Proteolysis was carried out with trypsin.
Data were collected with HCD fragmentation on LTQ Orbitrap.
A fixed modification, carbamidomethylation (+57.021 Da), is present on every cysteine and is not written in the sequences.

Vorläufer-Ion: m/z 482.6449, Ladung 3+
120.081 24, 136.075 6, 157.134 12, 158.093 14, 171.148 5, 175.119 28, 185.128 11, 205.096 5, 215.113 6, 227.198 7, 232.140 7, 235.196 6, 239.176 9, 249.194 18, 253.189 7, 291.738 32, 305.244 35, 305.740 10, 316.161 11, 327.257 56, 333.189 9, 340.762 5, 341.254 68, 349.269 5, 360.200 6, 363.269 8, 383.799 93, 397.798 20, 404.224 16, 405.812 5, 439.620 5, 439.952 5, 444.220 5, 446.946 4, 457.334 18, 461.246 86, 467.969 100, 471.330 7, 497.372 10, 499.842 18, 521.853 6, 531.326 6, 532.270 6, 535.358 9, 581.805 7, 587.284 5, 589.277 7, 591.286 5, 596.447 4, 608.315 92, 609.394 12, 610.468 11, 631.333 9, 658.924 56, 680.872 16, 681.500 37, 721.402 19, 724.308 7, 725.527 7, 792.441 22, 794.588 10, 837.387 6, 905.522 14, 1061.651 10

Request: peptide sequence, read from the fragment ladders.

The precursor is at m/z 482.6449, its charge is 3+, and its neutral mass is 1444.913 Da.

Take water plus a proton (19.018) as the start and read the y series from the C-terminus:
y1 175.119: +156.101 = R
y2 232.140: +57.021 = G
y3 333.189: +101.049 = T
y4 404.224: +71.035 = A
y5 461.246: +57.022 = G
y6 608.315: +147.069 = F
y7 721.402: +113.087 = L/I
y8 792.441: +71.039 = A
y9 905.522: +113.081 = L/I
y10 1061.651: +156.129 = K(+28.03)
From the end of the y ladder to the whole peptide (MH+): 384.27 = an open gap

That gives [gap 384.27]K[Dimethyl]LALFGATGR; these steps do not settle the rest. Leu and Ile weigh the same, so both are written L.

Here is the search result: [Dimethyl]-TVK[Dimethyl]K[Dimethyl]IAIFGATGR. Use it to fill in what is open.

384.27 Da is [Dimethyl]-TVK[Dimethyl], whose residues add up to 384.274.
Whole peptide: calculated 1444.913 Da, measured 1444.913.

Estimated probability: 90%
Fragment matches: {"608.315": "y6+", "461.246": "y5+", "341.254": "internal K[Dimethyl]IA", "658.924": "y12++", "175.119": "y1+", "120.081": "Imm-F", "792.441": "y8+", "721.402": "y7+", "404.224": "y4+", "905.522": "y9+", "158.093": "y1-NH3+", "609.394": "y11++", "316.161": "y3-NH3+", "1061.651": "y10+", "333.189": "y3+", "363.269": "b6++", "232.140": "y2+", "725.527": "b6+", "215.113": "y2-NH3+", "531.326": "y10++", "521.853": "b9++", "444.220": "y5-NH3+", "591.286": "y6-NH3+", "439.952": "y12+++ isotope", "439.620": "y12+++"}